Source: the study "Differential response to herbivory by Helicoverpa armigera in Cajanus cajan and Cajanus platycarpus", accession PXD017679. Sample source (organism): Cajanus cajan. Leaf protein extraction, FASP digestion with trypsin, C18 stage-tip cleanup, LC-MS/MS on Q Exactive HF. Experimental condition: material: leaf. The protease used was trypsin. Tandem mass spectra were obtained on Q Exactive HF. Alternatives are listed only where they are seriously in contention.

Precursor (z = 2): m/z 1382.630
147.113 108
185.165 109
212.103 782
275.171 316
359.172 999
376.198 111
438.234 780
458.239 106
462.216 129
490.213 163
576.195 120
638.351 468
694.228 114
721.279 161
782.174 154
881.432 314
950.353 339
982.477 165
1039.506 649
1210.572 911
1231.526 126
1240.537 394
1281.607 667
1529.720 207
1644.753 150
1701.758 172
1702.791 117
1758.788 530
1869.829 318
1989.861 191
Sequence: VIPNFM[Oxidation]C[Carbamidomethyl]QGGDFTAGNGTGGESIYGAK
Confidence in the match: 90%
Monoisotopic mass: 2763.2269 Da; Backbone bonds with an ion: 13 of 26; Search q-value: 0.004; From protein: Peptidyl-prolyl cis-trans isomerase (KK1_039023, A0A151RAJ7); Residues: 63-89
Identified fragments: 359.172 (PNF internal), 1210.572 (y13), 212.103 (PN internal), 438.234 (y4), 1281.607 (y14), 1039.506 (y11), 1758.788 (y19), 638.351 (y6), 1869.829 (y20-NH3), 275.171 (y3), 881.432 (y9), 1529.720 (y16), 1701.758 (y18), 982.477 (y10), 1644.753 (y17), 185.165 (a2), 147.113 (y1)